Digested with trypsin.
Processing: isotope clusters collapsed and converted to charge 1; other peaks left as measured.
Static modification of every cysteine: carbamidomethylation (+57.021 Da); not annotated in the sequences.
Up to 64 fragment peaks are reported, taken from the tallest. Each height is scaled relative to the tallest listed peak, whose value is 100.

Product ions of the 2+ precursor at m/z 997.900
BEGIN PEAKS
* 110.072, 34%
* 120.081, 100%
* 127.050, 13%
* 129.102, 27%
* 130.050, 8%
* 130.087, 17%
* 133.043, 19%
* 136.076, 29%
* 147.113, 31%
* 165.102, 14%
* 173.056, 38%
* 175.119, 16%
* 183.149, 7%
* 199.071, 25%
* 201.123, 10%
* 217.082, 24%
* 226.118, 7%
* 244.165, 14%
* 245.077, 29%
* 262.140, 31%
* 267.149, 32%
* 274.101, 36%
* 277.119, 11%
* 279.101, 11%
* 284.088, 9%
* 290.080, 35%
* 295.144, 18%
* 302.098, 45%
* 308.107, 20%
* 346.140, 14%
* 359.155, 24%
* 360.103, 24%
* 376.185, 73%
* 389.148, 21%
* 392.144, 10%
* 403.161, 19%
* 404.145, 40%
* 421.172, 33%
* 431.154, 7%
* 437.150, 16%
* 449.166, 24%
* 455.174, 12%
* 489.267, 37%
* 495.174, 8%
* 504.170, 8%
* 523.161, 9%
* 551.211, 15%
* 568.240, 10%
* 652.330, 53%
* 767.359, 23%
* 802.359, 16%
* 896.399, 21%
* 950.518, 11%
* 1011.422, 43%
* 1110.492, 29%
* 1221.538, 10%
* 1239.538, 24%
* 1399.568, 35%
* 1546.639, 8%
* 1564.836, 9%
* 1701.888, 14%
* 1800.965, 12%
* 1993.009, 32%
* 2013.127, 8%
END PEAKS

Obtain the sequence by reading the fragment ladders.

Taking the precursor at m/z 997.900 with its charge of 2+, we get a neutral mass of 1993.785 Da.

y ladder from the C-terminus, baseline water + proton = 19.018:
y1 147.113: +128.095 = K
y2 262.140: +115.027 = D
y3 376.185: +114.045 = N
y4 489.267: +113.082 = L/I
y5 652.330: +163.063 = Y
y6 767.359: +115.029 = D
y7 896.399: +129.040 = E
y8 1011.422: +115.023 = D
y9 1110.492: +99.070 = V
y10 1239.538: +129.046 = E
y11 1399.568: +160.030 = C(+57.02)
y12 1546.639: +147.071 = F
Delta mass, final y ion to intact peptide (MH+): 448.15 = residues left unassigned

Starting from a proton (1.007), the b series reads from the N-terminus:
b2 173.056: +172.049 = a mass that would fit D + G
b3 302.098: +129.042 = E
b4 449.166: +147.068 = F

Partial sequence: [172.049 Da]EFFCEVDEDYLNDK. L = Leu or Ile.

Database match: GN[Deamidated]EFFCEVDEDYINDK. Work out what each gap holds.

172.049 = GN[Deamidated] (calculated 172.048)
The peptide's calculated mass is 1993.789 Da.

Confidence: 0.98
Fragment ions: 147.113 y1, 262.140 y2, 376.185 y3, 489.267 y4, 652.330 y5, 767.359 y6, 896.399 y7, 1011.422 y8, 1110.492 y9, 1239.538 y10, 1399.568 y11, 1546.639 y12, 173.056 b2, 302.098 b3, 449.166 b4, 129.102 y1-H2O, 130.087 y1-NH3, 359.155 y3-NH3, 1221.538 y10-H2O, 284.088 b3-H2O, 431.154 b4-H2O, 274.101 a3, 421.172 a4, 217.082 int. N[Deamidated]E-CO, 245.077 int. N[Deamidated]E, 267.149 int. FF-CO, 277.119 int. EF, 290.080 int. CE, 295.144 int. FF, 308.107 int. FC, 360.103 int. DED, 389.148 int. CEV, 392.144 int. N[Deamidated]EF, 437.150 int. FCE, 455.174 int. FFC, 120.081 imm F, 133.043 imm C(cam), 136.076 imm Y